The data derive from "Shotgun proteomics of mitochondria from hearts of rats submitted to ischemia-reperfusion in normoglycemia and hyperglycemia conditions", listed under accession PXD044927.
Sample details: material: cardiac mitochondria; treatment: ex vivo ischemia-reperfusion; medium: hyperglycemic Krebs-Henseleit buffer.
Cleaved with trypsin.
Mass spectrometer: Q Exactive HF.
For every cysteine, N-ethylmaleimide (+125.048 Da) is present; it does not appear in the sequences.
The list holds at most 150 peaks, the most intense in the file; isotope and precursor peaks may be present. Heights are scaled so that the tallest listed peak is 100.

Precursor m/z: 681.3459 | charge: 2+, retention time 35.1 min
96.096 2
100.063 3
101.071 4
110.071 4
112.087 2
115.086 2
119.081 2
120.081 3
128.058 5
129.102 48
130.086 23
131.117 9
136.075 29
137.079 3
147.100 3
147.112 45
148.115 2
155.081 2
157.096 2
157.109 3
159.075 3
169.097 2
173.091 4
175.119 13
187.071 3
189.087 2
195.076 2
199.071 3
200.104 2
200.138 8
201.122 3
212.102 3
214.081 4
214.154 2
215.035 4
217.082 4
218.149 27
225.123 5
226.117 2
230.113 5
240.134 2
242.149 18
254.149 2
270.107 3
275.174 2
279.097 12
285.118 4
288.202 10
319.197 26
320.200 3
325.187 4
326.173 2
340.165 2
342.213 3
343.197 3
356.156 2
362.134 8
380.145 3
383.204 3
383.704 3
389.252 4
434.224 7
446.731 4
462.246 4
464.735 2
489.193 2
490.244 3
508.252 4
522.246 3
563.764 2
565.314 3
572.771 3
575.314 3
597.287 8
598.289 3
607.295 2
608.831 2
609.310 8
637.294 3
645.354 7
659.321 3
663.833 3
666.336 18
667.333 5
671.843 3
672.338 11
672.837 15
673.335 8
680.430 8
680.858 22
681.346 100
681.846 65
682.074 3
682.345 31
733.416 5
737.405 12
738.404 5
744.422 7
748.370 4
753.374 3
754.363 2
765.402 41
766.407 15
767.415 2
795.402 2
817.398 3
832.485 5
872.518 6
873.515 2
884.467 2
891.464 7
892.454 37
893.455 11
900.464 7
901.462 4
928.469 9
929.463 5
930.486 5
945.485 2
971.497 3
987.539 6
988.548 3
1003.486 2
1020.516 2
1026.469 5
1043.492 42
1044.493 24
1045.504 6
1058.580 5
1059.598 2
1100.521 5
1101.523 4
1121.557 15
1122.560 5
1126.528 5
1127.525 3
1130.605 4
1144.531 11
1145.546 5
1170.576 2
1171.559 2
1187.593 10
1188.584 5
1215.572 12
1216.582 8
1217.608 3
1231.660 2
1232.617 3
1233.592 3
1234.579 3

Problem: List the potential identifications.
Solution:
1. RAAYFGVYDTAK | 99%

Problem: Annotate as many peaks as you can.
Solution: Imm-R-17 (112.087), Imm-F (120.081), y1-18 (129.102), y1-17 (130.086), Imm-Y (136.075), Imm-Y M+1 (137.079), y1 (147.112), y1 M+1 (148.115), internal-TA-18 (155.081), internal-GV (157.096), internal-TA (173.091), internal-DT-28 (189.087), internal-DT-18 (199.071), y2-18 (200.138), y2-17 (201.122), internal-DT (217.082), y2 (218.149), internal-YD (279.097), y3 (319.197), y3 M+1 (320.200), y6-17(2+) (340.165), internal-YDT-18 (362.134), internal-YDT (380.145), b7(2+) (383.204), b7(2+) M+1 (383.704), y4 (434.224), b4 (462.246), b8(2+) (464.735), b9(2+) (522.246), b10-18(2+) (563.764), b10(2+) (572.771), y5 (597.287), y5 M+1 (598.289), b5 (609.310), b6 (666.336), b6 M+1 (667.333), precursor-18(2+) (672.338), precursor-17(2+) (672.837), precursor-17(2+) M+1 (673.335), precursor(2+) (681.346), precursor(2+) M+1 (681.846), precursor(2+) M+2 (682.345), a7 (737.405), a7 M+1 (738.404), b7-17 (748.370), y7 (753.374), b7 (765.402), b7 M+1 (766.407), b7 M+2 (767.415), a8 (900.464), a8 M+1 (901.462), b8 (928.469), b9-17 (1026.469), b9 (1043.492), b9 M+1 (1044.493), b9 M+2 (1045.504), b10-18 (1126.528), b10-18 M+1 (1127.525), b10 (1144.531), b11 (1215.572), b11 M+1 (1216.582)